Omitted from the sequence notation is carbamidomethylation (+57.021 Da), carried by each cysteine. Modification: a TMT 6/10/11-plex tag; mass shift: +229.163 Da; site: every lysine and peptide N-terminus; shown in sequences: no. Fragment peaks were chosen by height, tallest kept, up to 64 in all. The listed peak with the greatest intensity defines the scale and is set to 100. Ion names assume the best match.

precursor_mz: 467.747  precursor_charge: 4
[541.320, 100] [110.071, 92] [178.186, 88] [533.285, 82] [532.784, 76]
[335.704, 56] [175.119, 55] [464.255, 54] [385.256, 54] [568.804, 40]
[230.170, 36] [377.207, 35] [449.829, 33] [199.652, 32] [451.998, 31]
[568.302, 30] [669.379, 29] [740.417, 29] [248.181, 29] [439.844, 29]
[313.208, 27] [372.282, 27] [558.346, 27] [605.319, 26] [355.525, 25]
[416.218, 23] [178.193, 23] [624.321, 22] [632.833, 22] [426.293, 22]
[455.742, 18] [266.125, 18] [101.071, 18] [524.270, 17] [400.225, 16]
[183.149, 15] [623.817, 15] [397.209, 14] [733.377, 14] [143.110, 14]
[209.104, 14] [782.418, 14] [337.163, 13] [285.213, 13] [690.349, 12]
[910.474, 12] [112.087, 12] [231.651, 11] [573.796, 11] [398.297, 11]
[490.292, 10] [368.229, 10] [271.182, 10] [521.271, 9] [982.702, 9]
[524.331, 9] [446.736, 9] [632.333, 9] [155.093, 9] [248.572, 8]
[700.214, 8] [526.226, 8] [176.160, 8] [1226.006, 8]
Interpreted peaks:
175.119	y1 +R
385.256	y3 +PI
271.182	y4++ +R
335.704	y5++ +E
400.225	y6++ +E
464.255	y7++ +Q
532.784	y8++ +H
355.525	y8+++
568.302	y9++ +A
632.333	y10++ +Q
377.207	b1 +M(ox)
490.292	b2 +I
605.319	b3 +D
733.377	b4 +Q
368.229	y3-NH3
524.331	y4-NH3
782.418	y6-NH3
910.474	y7-NH3
455.742	y7-NH3++
524.270	y8-NH3++
623.817	y10-NH3++
426.293	b2-CH4SO
541.320	b3-CH4SO
669.379	b4-CH4SO
740.417	b5-CH4SO
337.163	internal-QAH
101.071	Q immonium
110.071	H immonium
112.087	R-NH3 immonium
230.170	tag ion
533.285	y8++ iso1
568.804	y9++ iso1
Assignment: M(ox)IDQAHQEERPIR (prob. 0.99)
Mods: oxidation on M1
Molecular formula: C75[13C]4H131N24[15N]O25S
Calculated monoisotopic mass: 1866.9573 Da
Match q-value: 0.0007
From protein: Eukaryotic translation initiation factor 3 subunit K (EIF3K, Q9UBQ5)
Residues: 88-100
Taxon: Homo sapiens
Neutral mass: 1866.959 Da

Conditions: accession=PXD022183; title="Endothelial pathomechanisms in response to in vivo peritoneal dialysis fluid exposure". Taxon: Homo sapiens. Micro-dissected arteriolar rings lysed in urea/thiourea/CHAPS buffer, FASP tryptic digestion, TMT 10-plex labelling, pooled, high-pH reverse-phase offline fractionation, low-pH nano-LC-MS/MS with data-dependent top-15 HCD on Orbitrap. The protease here was trypsin. MS instrument: Q Exactive | fragmentation: HCD.